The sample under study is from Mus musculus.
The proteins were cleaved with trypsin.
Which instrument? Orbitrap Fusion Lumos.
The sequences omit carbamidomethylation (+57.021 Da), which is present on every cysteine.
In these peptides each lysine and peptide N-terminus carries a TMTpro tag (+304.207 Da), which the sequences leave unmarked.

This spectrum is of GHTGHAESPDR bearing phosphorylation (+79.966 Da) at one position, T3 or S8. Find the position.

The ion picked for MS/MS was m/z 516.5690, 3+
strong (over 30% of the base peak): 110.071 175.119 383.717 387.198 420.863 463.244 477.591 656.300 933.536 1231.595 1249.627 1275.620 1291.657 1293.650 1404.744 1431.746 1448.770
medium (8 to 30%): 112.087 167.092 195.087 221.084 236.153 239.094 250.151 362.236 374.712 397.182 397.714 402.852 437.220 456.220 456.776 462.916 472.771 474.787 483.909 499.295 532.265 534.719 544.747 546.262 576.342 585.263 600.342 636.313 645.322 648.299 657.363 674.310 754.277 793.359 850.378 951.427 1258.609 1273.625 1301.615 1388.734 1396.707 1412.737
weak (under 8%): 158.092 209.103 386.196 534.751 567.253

Placement on S8 fits b5^2+ at 397.714, b3 at 600.342 and b4 at 657.363; placement on T3 does not. Localized to S8: GHTGHAES(ph)PDR.

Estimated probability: 0.99
Annotated peaks: 175.119: y1, 387.198: y3, 754.277: y6, 362.236: b1, 499.295: b2, 250.151: b2^2+, 600.342: b3, 657.363: b4, 397.714: b5^2+, 158.092: y1-NH3, 456.220: y4-H3PO4, 585.263: y5-H3PO4, 656.300: y6-H3PO4, 793.359: y7-H3PO4, 397.182: y7-H3PO4^2+, 850.378: y8-H3PO4, 951.427: y9-H3PO4, 544.747: y10-H3PO4^2+, 532.265: b8-H3PO4^2+, 483.909: precursor-H3PO4^3+, 110.071: Imm-H, 112.087: Imm-R-NH3